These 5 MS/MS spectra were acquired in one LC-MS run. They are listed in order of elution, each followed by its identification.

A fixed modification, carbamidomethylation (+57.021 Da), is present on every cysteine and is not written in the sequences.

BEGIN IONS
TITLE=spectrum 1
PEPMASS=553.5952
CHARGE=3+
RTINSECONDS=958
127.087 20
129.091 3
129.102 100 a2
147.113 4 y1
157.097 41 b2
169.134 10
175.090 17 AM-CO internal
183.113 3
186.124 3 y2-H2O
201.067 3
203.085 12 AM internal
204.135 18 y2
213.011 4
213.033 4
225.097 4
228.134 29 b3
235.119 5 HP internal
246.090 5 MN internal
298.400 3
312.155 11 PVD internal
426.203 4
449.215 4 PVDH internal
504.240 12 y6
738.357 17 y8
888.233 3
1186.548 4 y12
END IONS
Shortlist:
* GVAMNPVDHPHGGGEGK: probable, 90%
Molecular formula: C69H107N23O23S | Intensity explained: 82% | Order not fixed by the main ion series: G1-V2, M4-N5, P6-H9, P10-H11, G12-E15

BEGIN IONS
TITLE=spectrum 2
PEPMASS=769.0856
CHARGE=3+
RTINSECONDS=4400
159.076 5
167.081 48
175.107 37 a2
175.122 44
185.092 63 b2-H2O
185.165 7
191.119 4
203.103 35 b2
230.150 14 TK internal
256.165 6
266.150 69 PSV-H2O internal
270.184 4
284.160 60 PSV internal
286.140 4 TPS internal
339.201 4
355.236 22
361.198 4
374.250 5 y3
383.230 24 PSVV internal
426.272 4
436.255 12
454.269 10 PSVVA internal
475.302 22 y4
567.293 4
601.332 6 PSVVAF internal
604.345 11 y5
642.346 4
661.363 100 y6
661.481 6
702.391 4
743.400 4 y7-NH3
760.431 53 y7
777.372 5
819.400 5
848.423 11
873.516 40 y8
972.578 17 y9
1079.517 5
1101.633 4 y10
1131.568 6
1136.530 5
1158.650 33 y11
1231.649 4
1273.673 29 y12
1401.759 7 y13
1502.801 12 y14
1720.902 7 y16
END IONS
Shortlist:
* TTPSVVAFTKDGEVLVGETAKR: confident, 99%
Molecular formula: C101H169N27O34 | Intensity explained: 75% | Order not fixed by the main ion series: P3-V6, A7-F8, A20-R22

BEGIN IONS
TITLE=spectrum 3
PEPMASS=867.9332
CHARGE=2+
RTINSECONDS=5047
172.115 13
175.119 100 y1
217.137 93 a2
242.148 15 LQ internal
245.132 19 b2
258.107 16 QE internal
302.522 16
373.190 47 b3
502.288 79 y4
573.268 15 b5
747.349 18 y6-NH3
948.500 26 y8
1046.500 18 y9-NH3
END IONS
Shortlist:
* MLQEAVDALFDNGRR: probable, 90%
Molecular formula: C73H119N23O24S | Intensity explained: 94% | Order not fixed by the main ion series: M1-L2, E4-A5, V6-D7, A8-D11, N12-R14

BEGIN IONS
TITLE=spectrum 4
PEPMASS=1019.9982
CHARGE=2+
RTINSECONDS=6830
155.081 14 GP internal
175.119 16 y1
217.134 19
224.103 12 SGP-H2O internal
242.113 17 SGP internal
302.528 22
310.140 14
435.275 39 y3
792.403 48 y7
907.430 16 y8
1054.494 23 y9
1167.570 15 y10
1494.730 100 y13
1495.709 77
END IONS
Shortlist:
* VGSGPFPTELFDANGDFLR: probable, 90%
Molecular formula: C93H135N23O29 | Intensity explained: 69% | Order not fixed by the main ion series: V1-F6, P7-E9, A13-D16, F17-L18

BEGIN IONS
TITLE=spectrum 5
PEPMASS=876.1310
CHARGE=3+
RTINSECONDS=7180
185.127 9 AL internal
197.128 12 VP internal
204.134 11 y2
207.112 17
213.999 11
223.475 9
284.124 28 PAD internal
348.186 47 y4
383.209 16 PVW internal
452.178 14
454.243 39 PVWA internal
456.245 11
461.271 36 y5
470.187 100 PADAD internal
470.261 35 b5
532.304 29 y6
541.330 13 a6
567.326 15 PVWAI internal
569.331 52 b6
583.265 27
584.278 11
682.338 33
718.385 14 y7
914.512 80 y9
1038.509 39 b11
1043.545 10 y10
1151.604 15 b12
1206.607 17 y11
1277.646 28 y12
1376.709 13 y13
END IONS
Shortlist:
* VALEGVPADADIVVAYEPVWAIGSGK: confident, 99%
Molecular formula: C121H188N28O37 | Intensity explained: 83% | Order not fixed by the main ion series: V1-G5, P7-D11, P18-V19, G23-S24, G25-K26

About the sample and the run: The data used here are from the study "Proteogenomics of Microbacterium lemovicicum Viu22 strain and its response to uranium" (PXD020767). Organism(s): Microbacterium sp. LEw-1055. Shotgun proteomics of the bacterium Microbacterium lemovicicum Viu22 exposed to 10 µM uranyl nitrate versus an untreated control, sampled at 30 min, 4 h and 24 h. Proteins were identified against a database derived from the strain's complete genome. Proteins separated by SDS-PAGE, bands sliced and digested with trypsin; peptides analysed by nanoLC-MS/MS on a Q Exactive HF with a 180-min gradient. Experimental condition: strain: Viu22. enzyme=trypsin. Note that the instrument was Q Exactive HF.